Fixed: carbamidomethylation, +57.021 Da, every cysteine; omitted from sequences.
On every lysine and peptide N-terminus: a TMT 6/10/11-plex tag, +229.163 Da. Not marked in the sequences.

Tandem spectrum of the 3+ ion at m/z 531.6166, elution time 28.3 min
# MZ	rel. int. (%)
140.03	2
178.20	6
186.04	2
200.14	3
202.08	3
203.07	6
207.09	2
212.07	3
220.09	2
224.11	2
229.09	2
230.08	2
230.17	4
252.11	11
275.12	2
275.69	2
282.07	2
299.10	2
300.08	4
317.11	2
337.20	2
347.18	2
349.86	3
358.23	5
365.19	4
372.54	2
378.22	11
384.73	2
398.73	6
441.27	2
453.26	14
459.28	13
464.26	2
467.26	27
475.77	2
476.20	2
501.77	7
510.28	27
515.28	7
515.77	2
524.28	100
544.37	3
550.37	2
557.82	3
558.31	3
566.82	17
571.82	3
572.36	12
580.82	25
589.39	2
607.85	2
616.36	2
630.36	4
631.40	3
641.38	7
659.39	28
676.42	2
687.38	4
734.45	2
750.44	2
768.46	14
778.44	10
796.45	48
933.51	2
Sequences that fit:
- GATLSHHNIVNNS: 0.99
Mods: only the fixed ones
Elemental formula: C64[13C]4H110N21[15N]O22
Intensity explained: 73%
Cleavages seen: 10 of 12
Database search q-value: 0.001
Species: Mus musculus
Order taken from the database: G1-A2, N12-S13
Ion assignments:
* 202.08 = y2-18
* 203.07 = y2-17
* 220.09 = y2
* 224.11 = int HN-28
* 229.09 = int NN
* 230.17 = cleaved tag
* 252.11 = int HN
* 275.12 = int HH
* 317.11 = y3-17
* 358.23 = b2
* 365.19 = int HNI
* 398.73 = b6^2+
* 441.27 = b3-18
* 459.28 = b3
* 464.26 = int HNIV
* 467.26 = b7^2+
* 476.20 = int SHHN
* 515.28 = b8-18^2+
* 515.77 = b8-17^2+
* 524.28 = b8^2+
* 544.37 = a4
* 571.82 = b9-18^2+
* 572.36 = b4
* 580.82 = b9^2+
* 630.36 = b10^2+
* 631.40 = a5
* 641.38 = b5-18
* 659.39 = b5
* 687.38 = b11^2+
* 768.46 = a6
* 778.44 = b6-18
* 796.45 = b6
* 933.51 = b7

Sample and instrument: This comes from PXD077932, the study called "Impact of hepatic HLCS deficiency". The sample is from Mus musculus. Recorded for this sample: run type: fraction series; material: liver; genotype: Hlcs floxed; time: 24 h fasted; tmt mix: eGFP-injected control and iCre-injected Hlcs liver knockout; fraction: 15. The peptides come from proteins digested with trypsin. Run on Orbitrap Fusion Lumos, fragmented with HCD.